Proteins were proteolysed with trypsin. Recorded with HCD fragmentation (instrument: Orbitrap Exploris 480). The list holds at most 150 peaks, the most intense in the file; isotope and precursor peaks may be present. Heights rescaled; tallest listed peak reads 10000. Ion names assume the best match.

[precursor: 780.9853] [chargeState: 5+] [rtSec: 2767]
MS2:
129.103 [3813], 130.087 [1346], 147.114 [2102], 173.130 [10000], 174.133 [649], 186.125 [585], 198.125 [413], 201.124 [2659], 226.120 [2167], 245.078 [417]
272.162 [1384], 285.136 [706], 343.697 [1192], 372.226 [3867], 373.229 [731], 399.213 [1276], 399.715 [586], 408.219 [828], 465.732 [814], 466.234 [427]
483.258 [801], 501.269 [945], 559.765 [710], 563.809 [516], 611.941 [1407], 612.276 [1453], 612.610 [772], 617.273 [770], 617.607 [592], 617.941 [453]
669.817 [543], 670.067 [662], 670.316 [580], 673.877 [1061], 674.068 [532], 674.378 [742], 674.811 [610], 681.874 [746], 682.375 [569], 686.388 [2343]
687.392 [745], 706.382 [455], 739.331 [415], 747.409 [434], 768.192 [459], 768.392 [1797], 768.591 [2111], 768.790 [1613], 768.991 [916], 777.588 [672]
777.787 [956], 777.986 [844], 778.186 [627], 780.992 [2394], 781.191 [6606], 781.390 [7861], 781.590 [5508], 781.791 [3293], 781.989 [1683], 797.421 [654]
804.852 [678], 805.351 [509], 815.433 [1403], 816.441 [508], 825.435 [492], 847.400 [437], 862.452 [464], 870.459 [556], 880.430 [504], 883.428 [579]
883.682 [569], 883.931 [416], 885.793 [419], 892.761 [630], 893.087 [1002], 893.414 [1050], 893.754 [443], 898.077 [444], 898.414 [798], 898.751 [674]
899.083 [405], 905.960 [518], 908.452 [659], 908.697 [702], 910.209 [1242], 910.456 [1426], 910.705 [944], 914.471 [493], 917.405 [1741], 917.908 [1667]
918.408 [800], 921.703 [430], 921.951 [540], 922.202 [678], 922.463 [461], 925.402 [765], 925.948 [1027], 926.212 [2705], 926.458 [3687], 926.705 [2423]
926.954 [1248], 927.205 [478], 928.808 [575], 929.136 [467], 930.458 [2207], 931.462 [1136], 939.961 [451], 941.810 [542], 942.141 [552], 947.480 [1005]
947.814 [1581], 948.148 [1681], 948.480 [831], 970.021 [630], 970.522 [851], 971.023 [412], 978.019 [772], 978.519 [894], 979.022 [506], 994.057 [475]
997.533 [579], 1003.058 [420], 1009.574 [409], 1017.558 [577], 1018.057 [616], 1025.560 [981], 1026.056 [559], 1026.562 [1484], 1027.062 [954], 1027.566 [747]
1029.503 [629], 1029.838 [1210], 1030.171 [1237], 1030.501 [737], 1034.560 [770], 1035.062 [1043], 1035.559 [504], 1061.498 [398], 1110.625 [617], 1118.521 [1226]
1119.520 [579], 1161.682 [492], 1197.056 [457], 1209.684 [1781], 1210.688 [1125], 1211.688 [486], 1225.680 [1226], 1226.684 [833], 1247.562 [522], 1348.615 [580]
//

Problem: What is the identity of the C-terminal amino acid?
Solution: It is lysine (K).

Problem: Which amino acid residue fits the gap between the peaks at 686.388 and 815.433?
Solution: Here the gap is 129.045, a match for glutamate (E) with its residue mass of 129.043.

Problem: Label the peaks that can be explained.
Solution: y1+ +K = 147.114; y3+ +PQ = 372.226; y4+ +E = 501.269; y6+ +GK = 686.388; y6++ = 343.697; y7+ +E = 815.433; y7++ = 408.219; y8+ +D = 930.458; y8++ = 465.732; y9+ +M = 1061.498; y10+ +G = 1118.521; y10++ = 559.765; y11+ +E = 1247.562; y12+ +T = 1348.615; y12++ = 674.811; y13++ +E = 739.331; y16++ +PQM[Oxidation] = 925.402; y16+++ = 617.273; y23+++ = 898.077; b2+ +SI = 201.124; b3+ +A = 272.162; b9+ = 997.533; b10+ +L = 1110.625; b11+ +V = 1209.684; b12++ +H = 673.877; b13++ +F = 747.409; b15++ +TE = 862.452; b17++ +SK = 970.021; b18++ +L = 1026.562; b25+++ = 947.480; b27+++ +MD = 1029.503; y1-H2O+ = 129.103; y1-NH3+ = 130.087; y4-H2O+ = 483.258; y7-H2O+ = 797.421; y7-H2O++ = 399.213; b18-H2O++ = 1017.558; a2+ = 173.130; precursor-CH4SO^5 = 768.192; precursor-NH3^5 = 777.588; precursor^5 = 780.992; internal GK = 186.125; internal PQ-CO = 198.125; internal PQ = 226.120; internal DE = 245.078; internal HF = 285.136; a2+ iso1 = 174.133; y3+ iso1 = 373.229; y7-H2O++ iso1 = 399.715; y8++ iso1 = 466.234; y16+++ iso1 = 617.607; y16+++ iso2 = 617.941; b12++ iso1 = 674.378; y6+ iso1 = 687.392; precursor-CH4SO^5 iso1 = 768.392; precursor-CH4SO^5 iso2 = 768.591; precursor-CH4SO^5 iso3 = 768.790; precursor-NH3^5 iso1 = 777.787; precursor-NH3^5 iso2 = 777.986; precursor-NH3^5 iso3 = 778.186; precursor^5 iso1 = 781.191; precursor^5 iso2 = 781.390; precursor^5 iso3 = 781.590; y7+ iso1 = 816.441; y23+++ iso1 = 898.414; y23+++ iso2 = 898.751; y23+++ iso3 = 899.083; y8+ iso1 = 931.462; b25+++ iso1 = 947.814; b25+++ iso2 = 948.148; b25+++ iso3 = 948.480; b17++ iso1 = 970.522; b17++ iso2 = 971.023; b18-H2O++ iso1 = 1018.057; b18++ iso1 = 1027.062; b18++ iso2 = 1027.566; b27+++ iso1 = 1029.838; b27+++ iso2 = 1030.171; b27+++ iso3 = 1030.501; y10+ iso1 = 1119.520; b11+ iso1 = 1210.688; b11+ iso2 = 1211.688

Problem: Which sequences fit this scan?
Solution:
1. SIAIMRPNNLVHFTESKLPQM[Oxidation]ETEGMDEGKEPQK, 85%
2. SIAIM[Oxidation]RPNNLVHFTESKLPQMETEGMDEGKEPQK, 15%

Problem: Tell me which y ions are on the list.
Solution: y1, y3, y4, y6, y7, y8, y9, y10, y11, y12, y13, y16 and y23.

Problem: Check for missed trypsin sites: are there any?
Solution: 2, after K17 and K30.

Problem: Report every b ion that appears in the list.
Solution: b2, b3, b9, b10, b11, b12, b13, b15, b17, b18, b25 and b27.

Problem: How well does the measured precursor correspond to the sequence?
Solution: Taking 780.9844 as the calculated m/z, the error equals +1.2 ppm.